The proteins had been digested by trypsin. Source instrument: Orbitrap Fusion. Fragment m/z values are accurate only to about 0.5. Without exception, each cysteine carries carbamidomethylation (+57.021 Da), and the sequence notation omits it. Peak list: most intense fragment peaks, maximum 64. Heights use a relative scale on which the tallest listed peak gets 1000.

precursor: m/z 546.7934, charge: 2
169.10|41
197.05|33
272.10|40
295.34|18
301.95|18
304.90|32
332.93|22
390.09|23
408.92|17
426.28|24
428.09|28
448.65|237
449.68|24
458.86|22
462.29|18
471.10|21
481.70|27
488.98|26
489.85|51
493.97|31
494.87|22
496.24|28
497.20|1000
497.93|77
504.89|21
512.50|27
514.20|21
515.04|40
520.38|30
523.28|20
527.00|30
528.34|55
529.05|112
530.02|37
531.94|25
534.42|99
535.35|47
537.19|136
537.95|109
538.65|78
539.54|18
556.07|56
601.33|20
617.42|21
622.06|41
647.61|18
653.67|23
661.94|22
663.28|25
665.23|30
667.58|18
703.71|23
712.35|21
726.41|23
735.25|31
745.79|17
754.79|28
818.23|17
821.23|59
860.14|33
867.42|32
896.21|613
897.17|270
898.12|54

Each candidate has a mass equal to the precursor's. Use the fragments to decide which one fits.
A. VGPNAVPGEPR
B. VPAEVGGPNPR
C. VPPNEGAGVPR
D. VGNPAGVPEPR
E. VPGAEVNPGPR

Best fit: C
Totals of matched b and y ions: 4 for A, 7 for B, 10 for C, 5 for D and 8 for E.

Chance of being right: 99%
Peak labels: y2 +PR (272.10), y4 +GV (428.09), y6 +GA (556.07), y9 +PNE (896.21), y9(2+) (448.65), y10(2+) +P (497.20), b2 +VP (197.05), b5 +PNE (537.19), b7 +GA (665.23), b9 +GV (821.23), b4-H2O (390.09), a2 (169.10), y9 13C (897.17)